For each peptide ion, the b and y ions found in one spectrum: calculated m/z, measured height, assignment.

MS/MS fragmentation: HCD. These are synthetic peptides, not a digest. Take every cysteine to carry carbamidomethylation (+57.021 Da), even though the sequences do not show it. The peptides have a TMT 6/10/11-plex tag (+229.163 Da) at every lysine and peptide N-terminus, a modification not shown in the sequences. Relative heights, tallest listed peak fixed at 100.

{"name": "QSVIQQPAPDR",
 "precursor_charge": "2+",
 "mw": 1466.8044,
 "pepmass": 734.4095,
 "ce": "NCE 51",
 "mzs": [175.119, 290.146, 358.229, 387.199, 445.261, 458.236, 544.329, 555.289, 657.413, 683.347, 785.472, 811.406, 913.530, 924.490, 1110.590],
 "intensities": [84, 7, 63, 17, 100, 3, 86, 16, 36, 1, 16, 2, 2, 2, 1],
 "label": ["y1", "y2", "b1", "y3", "b2", "y4", "b3", "y5", "b4", "y6", "b5", "y7", "b6", "y8", "y10"]}

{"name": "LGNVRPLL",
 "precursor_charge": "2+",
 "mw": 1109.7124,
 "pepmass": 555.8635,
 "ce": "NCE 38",
 "mzs": [245.186, 342.239, 343.254, 384.740, 385.248, 400.276, 433.774, 490.316, 498.340, 514.319, 597.408, 613.387, 711.451, 768.473, 769.488],
 "intensities": [8, 32, 25, 2, 100, 8, 8, 20, 2, 55, 5, 27, 2, 35, 15],
 "label": ["y2", "y3", "b1", "y7++", "b5++", "b2", "b6++", "b7++", "y4", "b3", "y5", "b4", "y6", "y7", "b5"]}

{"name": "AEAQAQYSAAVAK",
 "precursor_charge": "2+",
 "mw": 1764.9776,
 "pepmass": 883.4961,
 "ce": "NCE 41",
 "mzs": [301.207, 376.276, 388.247, 430.250, 447.313, 501.287, 546.381, 617.418, 629.346, 688.456, 700.383, 775.488, 828.441, 938.551, 991.505, 1066.609, 1078.537, 1137.646, 1149.574, 1220.611, 1265.705, 1319.679],
 "intensities": [47, 56, 1, 100, 62, 62, 26, 23, 94, 14, 50, 19, 50, 11, 16, 4, 13, 4, 10, 10, 1, 3],
 "label": ["b1", "y1", "y6++", "b2", "y2", "b3", "y3", "y4", "b4", "y5", "b5", "y6", "b6", "y7", "b7", "y8", "b8", "y9", "b9", "b10", "y10", "b11"]}

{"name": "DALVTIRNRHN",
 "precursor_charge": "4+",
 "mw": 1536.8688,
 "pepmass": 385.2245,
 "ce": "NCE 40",
 "mzs": [133.061, 270.120, 345.197, 348.686, 405.228, 416.234, 426.221, 455.752, 505.286, 529.318, 540.264, 561.828],
 "intensities": [2, 9, 100, 2, 4, 82, 3, 30, 21, 22, 5, 1],
 "label": ["y1", "y2", "b1", "y5++", "y6++", "b2", "y3", "y7++", "y8++", "b3", "y4", "y9++"]}

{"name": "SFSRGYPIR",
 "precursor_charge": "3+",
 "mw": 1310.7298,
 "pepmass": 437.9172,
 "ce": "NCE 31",
 "mzs": [175.119, 193.132, 274.663, 288.203, 317.202, 354.206, 381.224, 382.716, 385.256, 424.741, 464.248, 498.275, 512.774, 548.319, 551.303, 569.316, 605.341, 927.489, 1024.541],
 "intensities": [94, 15, 2, 6, 10, 25, 3, 11, 64, 3, 100, 7, 45, 12, 16, 66, 47, 3, 1],
 "label": ["y1", "y3++", "y4++", "y2", "b1", "b4++", "y6++", "b5++", "y3", "y7++", "b6++", "y8++", "b7++", "y4", "b3", "b8++", "y5", "b6", "b7"]}

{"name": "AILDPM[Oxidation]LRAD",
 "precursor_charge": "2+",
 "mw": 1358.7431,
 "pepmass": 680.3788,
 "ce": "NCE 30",
 "mzs": [301.207, 361.183, 414.291, 527.375, 578.341, 613.860, 642.402, 718.355, 886.491, 946.466],
 "intensities": [7, 2, 6, 3, 4, 6, 100, 49, 1, 1],
 "label": ["b1", "y3", "b2", "b3", "b8++", "b9++", "b4", "y6", "b6", "y8"]}

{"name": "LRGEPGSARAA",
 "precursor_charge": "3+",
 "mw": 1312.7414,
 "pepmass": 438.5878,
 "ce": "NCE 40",
 "mzs": [161.092, 250.181, 278.692, 315.172, 317.193, 343.213, 343.254, 388.230, 420.250, 463.766, 475.262, 499.285, 532.284, 629.337, 815.401, 926.526],
 "intensities": [24, 24, 12, 22, 10, 51, 23, 14, 29, 40, 21, 22, 89, 100, 15, 8],
 "label": ["y2", "b2++", "b3++", "y7++", "y3", "b4++", "b1", "y4", "b6++", "b7++", "y5", "b8++", "y6", "y7", "y9", "b7"]}

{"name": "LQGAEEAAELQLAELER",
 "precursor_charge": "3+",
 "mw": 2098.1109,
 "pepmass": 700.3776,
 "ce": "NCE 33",
 "mzs": [175.119, 304.162, 343.254, 417.246, 429.738, 528.334, 546.288, 599.371, 617.325, 728.414, 730.409, 857.457, 858.468, 928.494, 971.552, 999.531, 1100.595, 1128.573, 1171.632],
 "intensities": [31, 11, 26, 12, 29, 7, 34, 30, 73, 56, 74, 81, 100, 60, 51, 34, 13, 54, 11],
 "label": ["y1", "y2", "b1", "y3", "y7++", "b3", "y4", "b4", "y5", "b5", "y6", "b6", "y7", "b7", "y8", "b8", "y9", "b9", "y10"]}

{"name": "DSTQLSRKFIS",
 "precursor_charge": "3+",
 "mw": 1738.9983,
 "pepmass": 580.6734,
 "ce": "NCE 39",
 "mzs": [106.050, 219.134, 345.197, 432.229, 440.284, 483.800, 509.280, 533.277, 540.342, 604.372, 654.896, 661.335, 698.411, 723.460, 761.443, 774.419, 861.452, 1017.553],
 "intensities": [5, 7, 77, 25, 5, 9, 25, 55, 7, 5, 20, 100, 80, 18, 11, 27, 7, 9],
 "label": ["y1", "y2", "b1", "b2", "y5++", "y6++", "b7++", "b3", "y7++", "y8++", "y9++", "b4", "y10++", "y4", "b9++", "b5", "b6", "b7"]}

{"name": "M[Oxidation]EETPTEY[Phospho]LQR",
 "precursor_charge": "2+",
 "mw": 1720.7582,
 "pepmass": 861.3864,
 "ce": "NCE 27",
 "mzs": [175.119, 303.178, 377.206, 416.262, 506.248, 635.291, 659.291, 736.339, 788.334, 889.382, 986.434, 1063.482, 1087.482, 1216.525, 1306.511, 1345.567, 1419.595, 1547.654],
 "intensities": [100, 22, 51, 15, 40, 63, 41, 75, 5, 7, 60, 19, 30, 8, 6, 13, 8, 12],
 "label": ["y1", "y2", "b1", "y3", "b2", "b3", "y4", "b4", "y5", "y6", "y7", "b7", "y8", "y9", "b8", "y10", "b9", "b10"]}

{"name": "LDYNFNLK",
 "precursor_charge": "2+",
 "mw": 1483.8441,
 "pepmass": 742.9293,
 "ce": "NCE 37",
 "mzs": [343.254, 376.276, 458.281, 489.360, 603.403, 621.345, 735.387, 750.471, 864.514, 882.456, 996.499, 1027.577, 1109.583, 1142.604],
 "intensities": [36, 100, 82, 35, 29, 10, 31, 18, 14, 17, 25, 23, 11, 12],
 "label": ["b1", "y1", "b2", "y2", "y3", "b3", "b4", "y4", "y5", "b5", "b6", "y6", "b7", "y7"]}

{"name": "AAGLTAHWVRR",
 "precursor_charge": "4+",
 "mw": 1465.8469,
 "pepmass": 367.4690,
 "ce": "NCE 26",
 "mzs": [175.119, 251.814, 275.493, 301.207, 308.688, 309.175, 372.244, 377.217, 412.736, 429.266, 463.259, 519.801, 542.350, 548.312, 616.368, 643.398],
 "intensities": [16, 5, 3, 15, 6, 10, 17, 31, 48, 97, 100, 5, 20, 5, 4, 2],
 "label": ["y1", "y5+++", "y6+++", "b1", "y4++", "y7+++", "b2", "y5++", "y6++", "b3", "y7++", "y8++", "b4", "y9++", "y4", "b5"]}